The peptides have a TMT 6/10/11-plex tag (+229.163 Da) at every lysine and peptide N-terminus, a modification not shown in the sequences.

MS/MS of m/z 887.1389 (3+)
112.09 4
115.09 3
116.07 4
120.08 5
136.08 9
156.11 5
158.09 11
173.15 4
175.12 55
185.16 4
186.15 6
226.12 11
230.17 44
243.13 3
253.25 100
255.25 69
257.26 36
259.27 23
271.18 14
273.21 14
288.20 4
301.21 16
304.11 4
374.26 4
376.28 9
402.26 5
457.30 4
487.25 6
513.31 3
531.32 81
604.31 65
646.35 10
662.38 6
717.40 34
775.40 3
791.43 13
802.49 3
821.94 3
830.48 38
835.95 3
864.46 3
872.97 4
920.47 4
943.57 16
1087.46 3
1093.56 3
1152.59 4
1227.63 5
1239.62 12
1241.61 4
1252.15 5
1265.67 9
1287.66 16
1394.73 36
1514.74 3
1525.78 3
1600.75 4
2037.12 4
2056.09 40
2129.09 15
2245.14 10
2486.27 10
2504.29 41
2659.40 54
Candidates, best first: {"ATSDLLLVQSDLYTLEDGSVIR with a sodium ion in place of a proton (+21.982 Da); the site is not settled": "90%"}
Protein: UTP--glucose-1-phosphate uridylyltransferase (KIW84_021447, A0A9D4Y9Y0) | Measured neutral mass: 2658.395 Da
Peak identities:
112.09 immonium R-NH3
136.08 immonium Y
158.09 y1-NH3
175.12 y1
230.17 tag ion
243.13 int. LE
271.18 y2-NH3
273.21 a1
288.20 y2
301.21 b1
304.11 int. TSD
374.26 a2
402.26 b2
513.31 y5-H2O
531.32 y5
604.31 b4
646.35 y6
717.40 b5
775.40 y7
802.49 a6
830.48 b6
943.57 b7
1152.59 y10
1265.67 y11
1394.73 b11
1600.75 y14-NH3
2056.09 y18
2129.09 b17
2659.40 parent

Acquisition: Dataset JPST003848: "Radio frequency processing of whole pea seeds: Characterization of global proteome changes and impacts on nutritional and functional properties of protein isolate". Sample: Lathyrus oleraceus subsp. oleraceus. Sample conditions: material: seed protein isolate. Protease: trypsin. The peptides were measured on Q Exactive.